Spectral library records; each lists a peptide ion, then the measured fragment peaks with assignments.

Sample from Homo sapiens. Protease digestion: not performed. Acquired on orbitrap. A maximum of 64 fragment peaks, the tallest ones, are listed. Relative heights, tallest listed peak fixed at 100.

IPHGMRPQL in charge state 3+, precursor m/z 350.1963
84.045 3 immonium Q-NH3
84.081 4
86.097 100 immonium L/I
94.042 8
102.055 2
104.053 4 immonium M
107.049 3
110.071 13 immonium H
119.049 2
120.081 17
129.102 4
132.102 5 y1
136.076 27
166.086 5
173.128 15
182.081 7
185.164 4
191.085 2
201.124 2
207.123 6 int(PH-CO)
219.080 4
219.134 4
235.119 19 int(PH)
239.107 4
271.117 4
291.654 2
319.112 2
329.101 7
331.114 10
345.169 4 int(GMR)
357.213 2 y3
359.168 2
360.700 2
361.198 4
363.177 3
410.732 4
417.239 3
441.205 4
459.243 6 b8^2
459.735 4 y8-NH3^2
542.288 2
553.312 2
570.282 2
581.297 2
588.297 2
610.297 2
644.357 3 y5
679.346 7
684.349 7 y6-NH3
701.374 41 y6
707.347 7
735.336 4
776.401 4
786.384 3
804.392 10
816.468 3
821.413 12 y7-NH3
831.391 11
834.477 15
838.438 52 y7
848.415 41
900.452 7 b8-NH3
933.544 19
935.479 9 y8
Match probability: 99%